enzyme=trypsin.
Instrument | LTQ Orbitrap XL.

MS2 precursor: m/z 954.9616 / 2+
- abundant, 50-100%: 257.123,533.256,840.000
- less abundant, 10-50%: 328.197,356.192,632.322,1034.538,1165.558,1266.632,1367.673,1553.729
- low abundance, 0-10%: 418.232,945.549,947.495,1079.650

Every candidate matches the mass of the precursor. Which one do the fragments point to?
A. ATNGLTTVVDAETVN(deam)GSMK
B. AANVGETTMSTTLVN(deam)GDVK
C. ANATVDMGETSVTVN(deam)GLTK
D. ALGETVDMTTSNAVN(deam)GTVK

B, peptide AANVGETTMSTTLVN(deam)GDVK. Ion types: b and y; matched: 0 for A, 11 for B, 1 for C and 0 for D.

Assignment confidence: probable, 95%
Identified fragments: [(418.232, "y4"), (533.256, "y5"), (632.322, "y6"), (947.495, "y9"), (1034.538, "y10"), (1165.558, "y11"), (1266.632, "y12"), (1367.673, "y13"), (1553.729, "y15"), (257.123, "b3"), (356.192, "b4"), (328.197, "a4")]